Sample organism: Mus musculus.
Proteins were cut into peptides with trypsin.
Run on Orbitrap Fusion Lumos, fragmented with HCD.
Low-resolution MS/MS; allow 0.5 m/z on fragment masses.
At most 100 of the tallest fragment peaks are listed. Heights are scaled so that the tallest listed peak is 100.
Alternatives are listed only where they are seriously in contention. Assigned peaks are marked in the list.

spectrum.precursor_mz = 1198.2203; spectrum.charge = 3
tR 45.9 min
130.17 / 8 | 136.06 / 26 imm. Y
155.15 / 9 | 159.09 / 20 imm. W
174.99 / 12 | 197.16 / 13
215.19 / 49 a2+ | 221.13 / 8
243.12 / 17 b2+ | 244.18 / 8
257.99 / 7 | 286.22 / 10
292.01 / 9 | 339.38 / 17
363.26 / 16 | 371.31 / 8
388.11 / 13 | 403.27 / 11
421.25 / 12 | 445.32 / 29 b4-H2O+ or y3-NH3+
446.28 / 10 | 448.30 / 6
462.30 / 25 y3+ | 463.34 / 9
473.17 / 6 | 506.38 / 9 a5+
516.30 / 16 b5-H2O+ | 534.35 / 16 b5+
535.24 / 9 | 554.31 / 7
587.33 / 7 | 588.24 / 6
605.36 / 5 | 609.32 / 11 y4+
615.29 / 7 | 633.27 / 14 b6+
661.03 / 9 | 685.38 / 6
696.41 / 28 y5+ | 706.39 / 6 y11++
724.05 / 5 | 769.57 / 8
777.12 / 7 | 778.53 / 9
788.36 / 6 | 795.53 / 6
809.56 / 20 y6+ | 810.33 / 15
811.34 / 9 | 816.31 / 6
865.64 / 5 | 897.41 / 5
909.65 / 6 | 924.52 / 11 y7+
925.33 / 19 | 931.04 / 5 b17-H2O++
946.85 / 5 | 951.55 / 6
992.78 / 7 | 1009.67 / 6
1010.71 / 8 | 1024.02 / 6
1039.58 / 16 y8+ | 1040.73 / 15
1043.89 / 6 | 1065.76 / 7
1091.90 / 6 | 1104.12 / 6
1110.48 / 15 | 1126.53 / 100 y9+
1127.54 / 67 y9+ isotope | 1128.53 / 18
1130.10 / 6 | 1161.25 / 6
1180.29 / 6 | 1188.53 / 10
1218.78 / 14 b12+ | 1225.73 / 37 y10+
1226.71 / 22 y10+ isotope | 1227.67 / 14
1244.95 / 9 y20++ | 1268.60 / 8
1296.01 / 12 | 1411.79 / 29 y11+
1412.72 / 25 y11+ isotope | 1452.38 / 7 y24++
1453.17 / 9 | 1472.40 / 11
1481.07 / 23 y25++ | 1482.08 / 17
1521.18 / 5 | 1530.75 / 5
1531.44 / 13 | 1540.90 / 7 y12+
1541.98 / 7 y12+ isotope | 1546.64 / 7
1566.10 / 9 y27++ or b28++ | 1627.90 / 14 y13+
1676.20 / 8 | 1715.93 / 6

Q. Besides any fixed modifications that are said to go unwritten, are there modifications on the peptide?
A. No, none.

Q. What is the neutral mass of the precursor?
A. That works out to 3591.639 Da: (m/z − 1.00728) × 3.

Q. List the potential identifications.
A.
1) EIYGAVGSQVTLHCSFWSSEWVSDDISFTWR 99%

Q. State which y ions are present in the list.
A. y3, y4, y5, y6, y7, y8, y9, y10, y11, y12, y13, y20, y24 and y25.